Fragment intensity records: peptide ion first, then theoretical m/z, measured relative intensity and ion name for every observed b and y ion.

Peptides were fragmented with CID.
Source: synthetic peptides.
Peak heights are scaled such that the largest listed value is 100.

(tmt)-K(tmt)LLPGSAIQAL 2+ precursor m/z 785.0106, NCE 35
331.198	1	y3
527.855	6	b6^2+
563.373	27	b7^2+
587.428	3	b1
619.915	31	b8^2+
683.945	100	b9^2+
700.512	6	b2
719.463	72	b10^2+
756.425	21	y8
813.596	30	b3
869.509	2	y9
1054.703	3	b6
1125.740	7	b7
1238.824	16	b8

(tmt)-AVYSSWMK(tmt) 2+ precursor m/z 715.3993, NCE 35
301.207	53	b1
376.276	64	y1
400.276	60	b2
507.316	47	y2
563.339	42	b3
650.371	31	b4
693.396	49	y3
737.403	22	b5
780.428	40	y4
867.460	73	y5
923.482	24	b6
1030.523	100	y6
1054.523	27	b7
1129.591	51	y7

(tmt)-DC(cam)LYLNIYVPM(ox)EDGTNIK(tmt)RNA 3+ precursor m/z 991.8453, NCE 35
345.197	8	b1
551.830	100	y8^2+
609.344	8	y9^2+
618.312	15	b3
781.375	31	b4
795.909	31	y12^2+
894.459	31	b5
926.975	31	y14^2+
944.584	8	y6
1008.502	38	b6
1102.653	15	y8
1121.586	23	b7
1284.650	23	b8
1315.169	8	y20^2+
1383.718	31	b9
1590.811	15	y12

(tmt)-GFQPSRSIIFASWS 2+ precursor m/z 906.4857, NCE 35
287.192	2	b1
292.129	1	y2
434.260	7	b2
495.272	4	b7^2+
533.788	1	y9^2+
551.814	11	b8^2+
562.319	16	b3
577.304	2	y10^2+
597.267	1	y5
608.356	22	b9^2+
659.371	3	b4
681.890	44	b10^2+
689.859	4	y12^2+
710.351	1	y6
717.409	62	b11^2+
746.403	14	b5
760.925	100	b12^2+
763.394	3	y13^2+
823.435	7	y7
853.964	58	b13^2+
989.537	3	b7
1066.568	2	y9
1102.621	7	b8
1153.600	1	y10
1215.705	17	b9
1250.653	15	y11
1362.773	9	b10
1378.711	2	y12
1433.810	8	b11
1520.842	8	b12
1525.780	2	y13

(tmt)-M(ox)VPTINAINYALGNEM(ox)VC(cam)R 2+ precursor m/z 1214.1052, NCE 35
476.274	50	b2
573.327	25	b3
881.360	50	y7
994.444	25	y8
1065.482	25	y9
1342.588	25	y11
1433.766	25	b11
1546.850	25	b12
1640.752	50	y14
1951.936	100	y17

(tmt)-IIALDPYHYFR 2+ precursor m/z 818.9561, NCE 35
343.254	8	b1
456.338	6	b2
527.375	7	b3
555.772	2	y8^2+
576.834	4	b8^2+
622.310	1	y4
640.460	6	b4
658.366	2	b9^2+
731.900	1	b10^2+
755.486	86	b5
785.373	1	y5
882.426	100	y6
997.453	4	y7
1015.603	2	b7
1110.537	3	y8
1181.574	5	y9
1294.658	8	y10
1462.793	1	b10

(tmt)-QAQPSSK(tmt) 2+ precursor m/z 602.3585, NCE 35
358.229	30	b1
376.276	15	y1
429.266	21	b2
463.308	6	y2
550.340	7	y3
557.324	85	b3
647.393	100	y4
654.377	2	b4
741.409	3	b5
775.451	14	y5
828.441	6	b6
846.488	45	y6

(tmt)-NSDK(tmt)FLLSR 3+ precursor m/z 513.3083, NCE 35
175.119	13	y1
188.121	1	y3^2+
262.151	3	y2
344.213	7	b1
375.235	4	y3
431.245	4	b2
452.269	20	b4^2+
488.319	9	y4
496.826	100	y6^2+
525.803	39	b5^2+
546.272	68	b3
554.340	5	y7^2+
582.345	93	b6^2+
597.856	16	y8^2+
635.388	5	y5
638.887	77	b7^2+
682.403	83	b8^2+

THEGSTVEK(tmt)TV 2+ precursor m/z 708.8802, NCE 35
239.114	38	b2
368.156	34	b3
402.755	1	y5^2+
425.178	8	b4
512.210	9	b5
576.392	44	y3
589.827	10	y9^2+
599.817	87	b9^2+
613.258	18	b6
650.341	79	b10^2+
658.356	37	y10^2+
712.326	1	b7
804.503	25	y5
841.369	21	b8
905.551	25	y6
992.583	16	y7
1049.604	73	y8
1178.647	100	y9

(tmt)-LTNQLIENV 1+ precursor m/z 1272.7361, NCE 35
444.302	4	b2
558.345	10	b3
686.403	48	b4
799.488	86	b5
912.572	98	b6
930.489	1	y8
1041.614	100	b7
1155.657	69	b8

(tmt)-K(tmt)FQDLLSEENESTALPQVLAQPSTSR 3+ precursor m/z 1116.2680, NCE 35
545.837	2	b5^2+
547.283	20	y5
587.428	1	b1
592.325	3	y11^2+
602.379	2	b6^2+
648.867	2	y12^2+
675.342	6	y6
746.379	9	y7
774.937	4	b9^2+
778.426	2	y15^2+
831.959	3	b10^2+
859.463	12	y8
896.480	8	b11^2+
939.996	6	b12^2+
958.532	3	y9
977.582	4	b4
990.520	6	b13^2+
1026.038	27	b14^2+
1072.527	3	y20^2+
1082.581	100	b15^2+
1086.590	1	y10
1090.666	6	b5
1183.643	47	y11
1185.611	11	y22^2+
1195.136	3	b17^2+
1203.750	3	b6
1244.670	11	b18^2+
1296.727	8	y12
1301.212	13	b19^2+
1336.731	12	b20^2+
1367.764	3	y13
1400.760	28	b21^2+
1419.825	2	b8
1468.812	2	y14
1555.844	2	y15
1791.953	1	b11

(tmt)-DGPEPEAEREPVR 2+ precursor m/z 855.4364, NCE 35
345.197	4	b1
371.240	4	y3
500.283	1	y4
541.783	7	y9^2+
628.314	9	b4
656.384	4	y5
683.341	100	y12^2+
768.381	1	b12^2+
1054.489	3	b8
1082.559	7	y9
1339.633	3	b10
1365.676	4	y12
1535.754	1	b12

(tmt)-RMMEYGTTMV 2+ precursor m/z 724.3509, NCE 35
249.127	4	y2
350.174	1	y3
386.271	4	b1
470.733	6	b5^2+
499.243	5	b6^2+
508.244	3	y5
517.312	1	b2
549.767	17	b7^2+
600.291	70	b8^2+
648.352	10	b3
665.811	100	b9^2+
671.307	6	y6
777.395	19	b4
940.458	7	b5
997.480	8	b6
1098.527	9	b7
1199.575	17	b8
1330.615	2	b9

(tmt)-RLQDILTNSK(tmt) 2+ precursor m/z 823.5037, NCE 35
376.276	6	y1
386.271	4	b1
463.308	6	y2
499.355	1	b2
577.351	7	y3
627.414	6	b3
678.398	10	y4
742.441	100	b4
791.482	20	y5
855.525	6	b5
904.567	90	y6
968.609	5	b6
1019.593	5	y7
1069.657	3	b7
1147.652	3	y8
1183.700	5	b8
1260.736	9	y9
1270.732	3	b9